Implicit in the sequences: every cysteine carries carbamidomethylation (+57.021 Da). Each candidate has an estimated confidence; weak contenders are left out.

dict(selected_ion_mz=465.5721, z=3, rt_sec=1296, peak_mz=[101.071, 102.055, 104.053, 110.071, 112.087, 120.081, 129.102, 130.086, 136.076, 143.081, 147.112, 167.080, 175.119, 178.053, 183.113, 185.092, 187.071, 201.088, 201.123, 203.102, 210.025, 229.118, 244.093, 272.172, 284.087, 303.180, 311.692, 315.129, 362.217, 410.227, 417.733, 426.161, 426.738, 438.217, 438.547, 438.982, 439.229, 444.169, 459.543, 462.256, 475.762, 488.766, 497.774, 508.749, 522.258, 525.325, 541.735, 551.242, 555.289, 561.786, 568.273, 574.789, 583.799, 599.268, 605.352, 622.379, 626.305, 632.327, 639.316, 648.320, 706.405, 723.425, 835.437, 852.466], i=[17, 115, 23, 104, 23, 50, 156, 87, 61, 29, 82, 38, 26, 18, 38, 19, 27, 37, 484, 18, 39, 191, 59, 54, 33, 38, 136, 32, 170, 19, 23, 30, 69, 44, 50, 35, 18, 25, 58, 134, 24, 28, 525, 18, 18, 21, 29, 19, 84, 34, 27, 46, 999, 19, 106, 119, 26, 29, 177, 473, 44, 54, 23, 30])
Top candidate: VEGDAAETPPRPR
Probability correct: 99%
Formula: C58H95N19O21; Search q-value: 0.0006; From protein: Dual specificity mitogen-activated protein kinase kinase 1 (MAP2K1, Q02750); Protein's organism: Homo sapiens; Measured neutral mass: 1393.694 Da; Order taken from the database: P10-R11
Matched peaks:
ion	m/z
immonium E	102.055
immonium R-NH3	112.087
internal AA	143.081
y1	175.119
internal EG	187.071
internal AE	201.088
a2	201.123
b2	229.118
internal GDA	244.093
y2	272.172
y5-NH3++	303.180
y5++	311.692
internal GDAA	315.129
y6++	362.217
y7-H2O++	417.733
y7++	426.738
y8++	462.256
y9-H2O++	488.766
y9++	497.774
y4	525.325
y10++	555.289
y11-H2O++	574.789
y11++	583.799
y5-NH3	605.352
y5	622.379
y12-H2O++	639.316
y12++	648.320
y6-NH3	706.405
y6	723.425
y7-NH3	835.437
y7	852.466

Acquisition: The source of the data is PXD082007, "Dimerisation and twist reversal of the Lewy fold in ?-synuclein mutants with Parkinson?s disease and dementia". organism=Homo sapiens. Sample conditions: material: brain; extract: sarkosyl-insoluble fraction; method: label-free LC-MS/MS, Q Exactive Plus. enzyme=trypsin. The method of fragmentation was HCD.